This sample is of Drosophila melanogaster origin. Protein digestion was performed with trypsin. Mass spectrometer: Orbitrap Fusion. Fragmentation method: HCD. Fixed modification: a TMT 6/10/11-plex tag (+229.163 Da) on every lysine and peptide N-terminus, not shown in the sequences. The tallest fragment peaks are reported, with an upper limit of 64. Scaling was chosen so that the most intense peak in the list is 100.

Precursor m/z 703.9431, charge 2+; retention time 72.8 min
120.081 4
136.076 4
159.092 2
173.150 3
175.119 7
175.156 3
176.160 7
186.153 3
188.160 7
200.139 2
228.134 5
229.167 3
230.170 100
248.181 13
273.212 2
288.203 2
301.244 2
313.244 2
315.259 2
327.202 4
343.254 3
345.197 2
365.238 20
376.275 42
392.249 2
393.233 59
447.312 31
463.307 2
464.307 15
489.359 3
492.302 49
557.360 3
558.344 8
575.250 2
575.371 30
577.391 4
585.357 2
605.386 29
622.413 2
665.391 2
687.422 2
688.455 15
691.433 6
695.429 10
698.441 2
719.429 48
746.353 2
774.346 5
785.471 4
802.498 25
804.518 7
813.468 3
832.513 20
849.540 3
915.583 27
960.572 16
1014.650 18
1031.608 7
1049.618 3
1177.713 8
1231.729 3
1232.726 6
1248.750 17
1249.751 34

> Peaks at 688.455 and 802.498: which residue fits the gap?
The spacing comes out at 114.043. That corresponds to asparagine (N), residue mass 114.043.

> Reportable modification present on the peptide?
No, none.

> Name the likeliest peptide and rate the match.
YVLNIQAK
Assignment confidence: 0.99

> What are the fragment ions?
376.275 y1
447.312 y2
575.371 y3
688.455 y4
802.498 y5
915.583 y6
1014.650 y7
393.233 b1
492.302 b2
605.386 b3
719.429 b4
832.513 b5
960.572 b6
1031.608 b7
557.360 y3-H2O
558.344 y3-NH3
785.471 y5-NH3
365.238 a1
464.307 a2
577.391 a3
691.433 a4
804.518 a5
695.429 precursor-NH3++
200.139 LN-CO internal
228.134 LN internal
327.202 VLN internal
136.076 immonium Y
230.170 tag ion

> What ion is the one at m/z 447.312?
m/z 447.312 = y2; the last 2 residues (AK), charge 1+.

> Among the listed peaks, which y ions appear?
y1, y2, y3, y4, y5, y6 and y7.

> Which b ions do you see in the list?
b1, b2, b3, b4, b5, b6 and b7.

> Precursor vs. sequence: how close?
Error +1.3 ppm vs. calculated m/z 703.9422.